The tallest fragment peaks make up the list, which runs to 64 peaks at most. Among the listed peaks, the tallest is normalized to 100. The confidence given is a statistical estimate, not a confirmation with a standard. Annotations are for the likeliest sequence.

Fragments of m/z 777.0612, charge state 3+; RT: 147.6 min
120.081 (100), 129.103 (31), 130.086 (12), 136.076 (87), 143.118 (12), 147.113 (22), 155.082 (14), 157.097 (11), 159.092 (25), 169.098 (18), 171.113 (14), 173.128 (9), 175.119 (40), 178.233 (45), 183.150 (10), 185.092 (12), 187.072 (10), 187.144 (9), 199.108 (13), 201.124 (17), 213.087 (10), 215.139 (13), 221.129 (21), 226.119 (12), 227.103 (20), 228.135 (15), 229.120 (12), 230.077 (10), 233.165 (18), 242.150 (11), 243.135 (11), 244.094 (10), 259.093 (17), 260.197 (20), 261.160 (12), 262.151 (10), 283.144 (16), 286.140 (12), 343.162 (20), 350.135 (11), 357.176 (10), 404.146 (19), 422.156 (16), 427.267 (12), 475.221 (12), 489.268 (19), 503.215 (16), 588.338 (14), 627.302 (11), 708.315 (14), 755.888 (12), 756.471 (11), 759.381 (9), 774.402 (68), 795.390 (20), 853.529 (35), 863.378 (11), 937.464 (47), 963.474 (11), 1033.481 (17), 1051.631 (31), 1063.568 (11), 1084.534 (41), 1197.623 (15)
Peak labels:
147.11 → y(1)
260.20 → y(2)
489.27 → y(4)
588.34 → y(5)
774.40 → y(7)
937.46 → y(8)
1084.53 → y(9)
1197.62 → y(10)
259.09 → b(2)
422.16 → b(3)
863.38 → b(7)
1033.48 → b(9)
129.10 → y(1)-H2O
130.09 → y(1)-NH3
404.15 → b(3)-H2O
503.22 → b(4)-H2O
143.12 → int(IG-CO)
157.10 → int(GV)
171.11 → int(IG)
187.07 → int(GE)
201.12 → int(DI-CO)
228.14 → int(LN)
229.12 → int(DI)
230.08 → int(ND)
233.17 → int(IF-CO)
261.16 → int(IF)
286.14 → int(DIG)
343.16 → int(LND)
350.14 → int(YGE)
120.08 → Imm-F
136.08 → Imm-Y
Interpretation: EEYVLNDIGVIFYGEVNDIK
Assignment confidence: 0.99
Formula: C107H161N23O35; Precursor mass error: +4.0 ppm; Share of listed intensity explained: 59%; Organism: Homo sapiens; Measured neutral mass: 2328.162 Da; Order not shown by the fragments: V4-D7, I8-G9, G14-E15, N17-D18

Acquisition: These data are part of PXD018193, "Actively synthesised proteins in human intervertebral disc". The sample was taken from Homo sapiens. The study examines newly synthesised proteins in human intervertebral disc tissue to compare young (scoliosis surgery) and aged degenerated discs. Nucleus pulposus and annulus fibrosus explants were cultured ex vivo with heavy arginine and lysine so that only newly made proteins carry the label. Peptides were generated by digestion with trypsin. Fragmentation was carried out by HCD, with Orbitrap Fusion Lumos as the instrument.